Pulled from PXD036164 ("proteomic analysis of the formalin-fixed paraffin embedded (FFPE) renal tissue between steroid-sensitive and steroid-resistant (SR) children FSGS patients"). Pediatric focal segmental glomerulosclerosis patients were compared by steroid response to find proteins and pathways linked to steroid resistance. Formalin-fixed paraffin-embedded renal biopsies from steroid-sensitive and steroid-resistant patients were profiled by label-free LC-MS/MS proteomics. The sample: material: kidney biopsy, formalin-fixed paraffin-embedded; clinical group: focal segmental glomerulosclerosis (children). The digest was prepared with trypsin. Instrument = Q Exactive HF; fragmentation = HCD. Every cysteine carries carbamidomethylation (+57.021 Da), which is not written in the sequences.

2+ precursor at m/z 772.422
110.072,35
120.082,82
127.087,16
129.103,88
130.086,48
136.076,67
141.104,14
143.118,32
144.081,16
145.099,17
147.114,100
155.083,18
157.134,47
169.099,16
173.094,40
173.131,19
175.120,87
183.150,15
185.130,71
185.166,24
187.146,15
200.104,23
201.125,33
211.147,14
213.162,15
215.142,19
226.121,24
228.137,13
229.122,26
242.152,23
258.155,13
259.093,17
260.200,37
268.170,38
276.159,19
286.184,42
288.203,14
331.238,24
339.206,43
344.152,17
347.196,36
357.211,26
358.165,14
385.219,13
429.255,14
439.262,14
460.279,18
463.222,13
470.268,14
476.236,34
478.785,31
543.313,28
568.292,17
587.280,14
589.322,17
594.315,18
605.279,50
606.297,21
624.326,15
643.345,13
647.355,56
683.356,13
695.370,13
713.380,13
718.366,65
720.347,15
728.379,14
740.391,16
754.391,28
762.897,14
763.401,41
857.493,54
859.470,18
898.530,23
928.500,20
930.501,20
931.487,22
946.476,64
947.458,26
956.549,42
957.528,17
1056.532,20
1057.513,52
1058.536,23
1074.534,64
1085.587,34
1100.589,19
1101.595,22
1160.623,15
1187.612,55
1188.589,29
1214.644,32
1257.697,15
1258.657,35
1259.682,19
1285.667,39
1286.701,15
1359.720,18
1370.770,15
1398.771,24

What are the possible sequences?
LATALQK(succ)LEEAEK, 0.90

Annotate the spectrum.
147.114: y1, 276.159: y2, 347.196: y3, 476.236: y4, 605.279: y5, 718.366: y6, 946.476: y7, 1074.534: y8, 1187.612: y9, 594.315: y9++, 1258.657: y10, 1359.720: y11, 185.130: b2, 357.211: b4, 129.103: y1-H2O, 130.086: y1-NH3, 1056.532: y8-H2O, 1057.513: y8-NH3, 268.170: b3-H2O, 339.206: b4-H2O, 157.134: a2, 763.401: precursor-H2O++

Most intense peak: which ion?
The ion y1 accounts for m/z 147.114: the last residue (K), charge 1+.

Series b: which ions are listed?
b2 and b4.